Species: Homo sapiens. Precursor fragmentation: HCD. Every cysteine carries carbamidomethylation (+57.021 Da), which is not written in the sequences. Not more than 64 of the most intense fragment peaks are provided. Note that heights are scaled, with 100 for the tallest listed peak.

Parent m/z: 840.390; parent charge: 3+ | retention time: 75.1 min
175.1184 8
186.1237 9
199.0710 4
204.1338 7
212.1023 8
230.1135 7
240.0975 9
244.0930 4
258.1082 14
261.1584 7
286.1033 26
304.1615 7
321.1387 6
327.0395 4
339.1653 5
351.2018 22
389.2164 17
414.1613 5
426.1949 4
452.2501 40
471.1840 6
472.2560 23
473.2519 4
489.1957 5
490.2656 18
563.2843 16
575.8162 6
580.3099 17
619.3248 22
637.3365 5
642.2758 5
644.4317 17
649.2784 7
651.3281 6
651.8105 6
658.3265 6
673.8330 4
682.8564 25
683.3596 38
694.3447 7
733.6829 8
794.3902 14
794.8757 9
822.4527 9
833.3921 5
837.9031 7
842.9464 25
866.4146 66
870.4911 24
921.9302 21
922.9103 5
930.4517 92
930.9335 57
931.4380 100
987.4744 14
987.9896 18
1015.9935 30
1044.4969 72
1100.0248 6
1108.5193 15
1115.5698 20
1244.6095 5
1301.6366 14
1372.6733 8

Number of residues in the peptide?
Its length is 26 residues.

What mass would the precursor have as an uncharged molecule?
That works out to 2518.148 Da: (m/z − 1.00728) × 3.

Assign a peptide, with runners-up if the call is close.
SSEQGGLEGSGSAAGEGKPALSEEER
Certainty: 99%

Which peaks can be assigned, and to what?
175.1184 is y1, 186.1237 is internal-GK, 212.1023 is internal-SAA-H2O, 230.1135 is internal-SAA, 240.0975 is internal-EQ-H2O, 244.0930 is internal-GEG, 258.1082 is internal-EQ, 286.1033 is b3-H2O, 304.1615 is y2, 414.1613 is b4-H2O, 471.1840 is b5-H2O, 489.1957 is b5, 642.2758 is b7-NH3, 649.2784 is y5, 651.3281 is y12(2+), 794.3902 is y16(2+), 833.3921 is y7, 837.9031 is y17(2+), 866.4146 is y18(2+), 921.9302 is y19-H2O(2+), 930.4517 is y8, 930.9335 is y19(2+), 931.4380 is y19(2+) isotope, 987.4744 is y20(2+), 1015.9935 is y21(2+), 1044.4969 is y22(2+), 1100.0248 is y23-NH3(2+), 1115.5698 is y10, 1244.6095 is y11, 1301.6366 is y12, 1372.6733 is y13

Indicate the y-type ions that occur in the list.
y1, y2, y5, y7, y8, y10, y11, y12, y13, y16, y17, y18, y19, y20, y21 and y22.